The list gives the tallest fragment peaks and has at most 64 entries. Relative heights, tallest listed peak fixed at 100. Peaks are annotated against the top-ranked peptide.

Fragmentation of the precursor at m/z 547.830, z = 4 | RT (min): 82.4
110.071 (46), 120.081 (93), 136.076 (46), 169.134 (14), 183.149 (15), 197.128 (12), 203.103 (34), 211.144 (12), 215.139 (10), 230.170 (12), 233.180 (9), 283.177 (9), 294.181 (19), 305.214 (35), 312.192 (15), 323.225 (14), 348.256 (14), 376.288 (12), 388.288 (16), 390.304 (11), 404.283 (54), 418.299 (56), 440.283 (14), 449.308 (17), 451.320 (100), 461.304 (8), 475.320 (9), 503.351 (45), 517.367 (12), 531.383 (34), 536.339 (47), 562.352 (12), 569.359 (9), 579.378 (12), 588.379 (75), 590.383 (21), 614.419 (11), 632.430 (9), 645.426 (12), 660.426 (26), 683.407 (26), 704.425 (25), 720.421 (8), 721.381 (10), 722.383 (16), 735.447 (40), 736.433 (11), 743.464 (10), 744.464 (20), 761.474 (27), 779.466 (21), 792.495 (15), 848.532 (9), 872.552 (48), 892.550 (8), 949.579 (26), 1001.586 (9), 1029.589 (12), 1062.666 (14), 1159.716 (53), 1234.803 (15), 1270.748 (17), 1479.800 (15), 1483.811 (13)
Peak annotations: 451.320: y1, 588.379: y2, 735.447: y3, 848.532: y4, 949.579: y5, 1062.666: y6, 1159.716: y7, 404.283: b1, 503.351: b2, 590.383: b3, 704.425: b4, 1029.589: b7, 1270.748: y8-H2O, 376.288: a1, 169.134: T(-18.01)I-CO internal, 183.149: PL-CO internal, 197.128: T(-18.01)I internal, 211.144: PL internal, 215.139: LT internal, 294.181: PLT-H2O internal, 312.192: PLT internal, 110.071: imm. H, 120.081: imm. F, 305.214: tag ion
Putative peptide: (+304.21)-VVSNT(-18.01)IEPLTLFHK(+304.21)
Confidence: 65%
Other contenders: (+304.21)-VVSNTIE(-18.01)PLTLFHK(+304.21) (confidence 20%)
Measured neutral mass: 2187.291 Da

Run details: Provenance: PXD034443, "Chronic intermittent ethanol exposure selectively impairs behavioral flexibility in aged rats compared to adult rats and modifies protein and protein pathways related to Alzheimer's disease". The sample was obtained from Rattus norvegicus. Recorded for this sample: material: hippocampus; time: aged (70 weeks old at start); tmt mix: ethanol gavage and water gavage rats; fraction: 5. The enzyme used for digestion was trypsin. The mass spectrometer used for acquisition was Q Exactive HF.